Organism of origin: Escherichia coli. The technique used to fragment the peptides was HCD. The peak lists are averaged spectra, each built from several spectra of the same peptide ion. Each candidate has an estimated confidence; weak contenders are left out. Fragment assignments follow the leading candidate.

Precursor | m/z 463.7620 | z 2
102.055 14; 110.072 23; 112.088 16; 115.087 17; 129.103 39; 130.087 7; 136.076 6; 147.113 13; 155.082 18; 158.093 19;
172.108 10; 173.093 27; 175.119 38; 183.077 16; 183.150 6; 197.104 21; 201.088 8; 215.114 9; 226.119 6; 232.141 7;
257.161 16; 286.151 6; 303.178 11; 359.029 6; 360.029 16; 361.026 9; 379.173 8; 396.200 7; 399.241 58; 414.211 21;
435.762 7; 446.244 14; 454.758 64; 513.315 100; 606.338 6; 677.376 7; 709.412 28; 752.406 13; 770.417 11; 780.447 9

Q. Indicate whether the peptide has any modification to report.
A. No modification to report.

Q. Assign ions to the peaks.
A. 175.119: y1 +R | 232.141: y2 +G | 303.178: y3 +A | 513.315: y5 +PL | 257.161: y5^2+ | 399.241: y8^2+ +AGR | 201.088: b2 +EA | 414.211: b4 +GR | 752.406: b8 | 158.093: y1-NH3 | 215.114: y2-NH3 | 286.151: y3-NH3 | 709.412: y7-NH3 | 780.447: y8-NH3 | 183.077: b2-H2O | 396.200: b4-H2O | 606.338: b6-H2O | 677.376: b7-H2O | 102.055: a1 | 173.093: a2 | 454.758: p-H2O^2+ | 112.088: R-NH3 immonium

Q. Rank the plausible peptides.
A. EAGRPLAGR - 99%

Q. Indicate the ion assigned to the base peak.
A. Identity of m/z 513.315: y5 - the last 5 residues (PLAGR), charge 1+.

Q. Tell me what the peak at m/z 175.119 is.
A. At m/z 175.119 the ion is y1, which denotes the last residue (R), charge 1+.

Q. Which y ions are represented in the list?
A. y1, y2, y3, y5 and y8.

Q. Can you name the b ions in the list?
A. b2, b4 and b8.